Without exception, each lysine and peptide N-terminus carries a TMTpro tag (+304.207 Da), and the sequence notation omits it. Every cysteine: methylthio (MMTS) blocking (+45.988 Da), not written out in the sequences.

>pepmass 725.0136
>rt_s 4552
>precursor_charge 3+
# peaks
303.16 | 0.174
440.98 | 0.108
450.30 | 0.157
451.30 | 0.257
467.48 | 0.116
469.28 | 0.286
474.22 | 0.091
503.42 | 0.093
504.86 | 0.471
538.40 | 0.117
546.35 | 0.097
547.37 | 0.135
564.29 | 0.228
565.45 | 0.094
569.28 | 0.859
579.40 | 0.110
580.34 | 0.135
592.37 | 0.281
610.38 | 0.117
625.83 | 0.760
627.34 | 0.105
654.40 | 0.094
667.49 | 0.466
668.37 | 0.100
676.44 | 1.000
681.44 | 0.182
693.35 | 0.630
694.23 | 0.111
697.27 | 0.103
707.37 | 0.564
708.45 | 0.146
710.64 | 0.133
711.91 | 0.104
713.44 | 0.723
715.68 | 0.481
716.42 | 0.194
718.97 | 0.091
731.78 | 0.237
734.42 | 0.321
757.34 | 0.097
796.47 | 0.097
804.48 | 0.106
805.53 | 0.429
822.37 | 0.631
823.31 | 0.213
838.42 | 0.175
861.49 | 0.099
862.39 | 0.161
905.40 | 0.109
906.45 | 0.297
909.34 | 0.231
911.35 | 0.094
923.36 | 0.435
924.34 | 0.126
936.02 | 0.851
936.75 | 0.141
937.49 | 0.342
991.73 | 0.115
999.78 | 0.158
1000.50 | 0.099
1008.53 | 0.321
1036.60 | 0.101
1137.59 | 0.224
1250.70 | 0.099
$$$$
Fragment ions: 303.16 (y2+); 450.30 (y3+); 564.29 (y4+); 693.35 (y5+); 822.37 (y6+); 923.36 (y7+); 1036.60 (y8+); 592.37 (b3+); 838.42 (b5+); 937.49 (b6+); 1008.53 (b7+); 1137.59 (b8+); 569.28 (b8++); 1250.70 (b9+); 625.83 (b9++); 676.44 (b10++); 805.53 (b12++); 862.39 (b13++); 936.02 (b14++); 546.35 (y4-H2O+); 905.40 (y7-H2O+); 906.45 (y7-NH3+); 667.49 (b10-H2O++); 796.47 (b12-H2O++); 565.45 (y4+ 13C); 694.23 (y5+ 13C); 823.31 (y6+ 13C); 924.34 (y7+ 13C)
Ranked matches: {"TGEPCVAELTEENFQR": "99%"}
Molecular formula: C85[13C]7H146N22[15N]2O32S2
Calculated monoisotopic mass: 2172.0152 Da
Precursor mass error: +1.7 ppm
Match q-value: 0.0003
Protein's organism: Homo sapiens

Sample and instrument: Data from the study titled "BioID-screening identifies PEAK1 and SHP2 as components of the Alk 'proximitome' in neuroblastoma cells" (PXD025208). The sample is from Homo sapiens. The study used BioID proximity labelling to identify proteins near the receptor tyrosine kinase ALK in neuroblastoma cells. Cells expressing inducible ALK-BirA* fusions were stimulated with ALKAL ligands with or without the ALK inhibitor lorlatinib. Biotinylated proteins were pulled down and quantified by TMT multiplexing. Proteins were subjected to digestion with trypsin. Tandem mass spectra were obtained on Orbitrap Fusion Lumos by means of CID fragmentation. Low-resolution MS/MS; allow 0.5 m/z on fragment masses.